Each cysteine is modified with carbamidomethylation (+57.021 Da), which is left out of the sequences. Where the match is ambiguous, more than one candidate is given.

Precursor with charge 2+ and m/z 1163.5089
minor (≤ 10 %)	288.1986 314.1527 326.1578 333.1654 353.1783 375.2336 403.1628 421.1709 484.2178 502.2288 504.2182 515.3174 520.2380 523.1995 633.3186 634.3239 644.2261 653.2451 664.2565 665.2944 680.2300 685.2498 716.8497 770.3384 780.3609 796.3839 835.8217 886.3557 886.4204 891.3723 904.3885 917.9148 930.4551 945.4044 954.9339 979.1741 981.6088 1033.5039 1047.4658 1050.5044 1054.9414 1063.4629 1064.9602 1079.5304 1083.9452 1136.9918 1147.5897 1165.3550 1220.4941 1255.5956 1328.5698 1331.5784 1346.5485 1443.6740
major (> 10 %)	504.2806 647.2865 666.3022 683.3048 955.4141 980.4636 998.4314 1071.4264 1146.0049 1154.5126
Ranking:
  VTMSTYSDGEFQPSYEESIR (prob. 0.99)
Modified residues: none | Theoretical neutral mass: 2325.0107 Da | Precursor mass error: -3.2 ppm | Bonds covered: 11 of 19 | Precursor neutral mass: 2325.003 Da
Fragment assignments: 980.4636 -> y8+; 1154.5126 -> precursor-H2O++; 504.2806 -> y4+; 1071.4264 -> b10+; 683.3048 -> b6+; 633.3186 -> y5+; 375.2336 -> y3+; 1255.5956 -> y10+; 502.2288 -> b5-H2O+; 945.4044 -> y16-H2O++; 288.1986 -> y2+; 314.1527 -> b3-H2O+; 520.2380 -> b5+; 1054.9414 -> y18-NH3++; 1063.4629 -> y18++; 796.3839 -> y6+; 665.2944 -> b6-H2O+; 770.3384 -> b7+; 421.1709 -> int TMST; 1346.5485 -> b12+

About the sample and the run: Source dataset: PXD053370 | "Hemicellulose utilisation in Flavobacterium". The sample was sourced from Flavobacterium sp. F52. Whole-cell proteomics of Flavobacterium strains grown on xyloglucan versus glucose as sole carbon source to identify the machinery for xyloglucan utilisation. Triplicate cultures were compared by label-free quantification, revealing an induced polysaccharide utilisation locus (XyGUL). Conditions of this sample: material: whole cells; medium: minimal A medium with glucose. Digestion protease: trypsin. Acquisition was done on Orbitrap Fusion.